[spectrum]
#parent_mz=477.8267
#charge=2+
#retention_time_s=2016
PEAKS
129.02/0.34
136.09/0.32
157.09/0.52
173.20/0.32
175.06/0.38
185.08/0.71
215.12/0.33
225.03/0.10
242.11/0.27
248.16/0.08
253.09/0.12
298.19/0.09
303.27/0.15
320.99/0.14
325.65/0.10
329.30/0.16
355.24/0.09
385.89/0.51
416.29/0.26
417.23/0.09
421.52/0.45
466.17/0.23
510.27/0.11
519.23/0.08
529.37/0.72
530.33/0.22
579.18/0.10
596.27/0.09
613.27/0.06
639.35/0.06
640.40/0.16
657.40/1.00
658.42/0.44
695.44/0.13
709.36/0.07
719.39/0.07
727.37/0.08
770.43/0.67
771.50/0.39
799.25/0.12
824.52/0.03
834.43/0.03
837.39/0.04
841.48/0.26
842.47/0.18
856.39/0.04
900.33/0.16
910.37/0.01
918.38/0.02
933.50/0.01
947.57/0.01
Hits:
* LAIQLLKR | 0.70
* LALQIIKR | 0.30
The sequence fits with Ile and with Leu.
Precursor neutral mass: 953.639 Da
Ion assignments (top candidate):
a_2 or y_1-H2O 157.09
y_1 175.06
b_2 185.08
b_3 298.19
y_2 303.27
y_5 2+ 329.30
y_6 2+ 385.89
y_3 416.29
y_3 isotope 417.23
y_7 2+ 421.52
y_4 529.37
y_4 isotope 530.33
y_5-H2O 639.35
y_5-NH3 640.40
y_5 657.40
y_5 isotope 658.42
y_6 770.43
y_6 isotope 771.50
y_7-NH3 824.52
y_7 841.48
y_7 isotope 842.47

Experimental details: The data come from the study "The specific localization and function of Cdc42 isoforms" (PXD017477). The sample was sourced from Homo sapiens. Recorded for this sample: strain: HEK; material: cell lysate; extract: GFP-Trap immunoprecipitation, on-bead trypsin/LysC digest; time: 2 days after transfection. Cleaved with trypsin. Note that the data were acquired on Orbitrap Fusion with HCD fragmentation. Fragment tolerance: 0.5 m/z.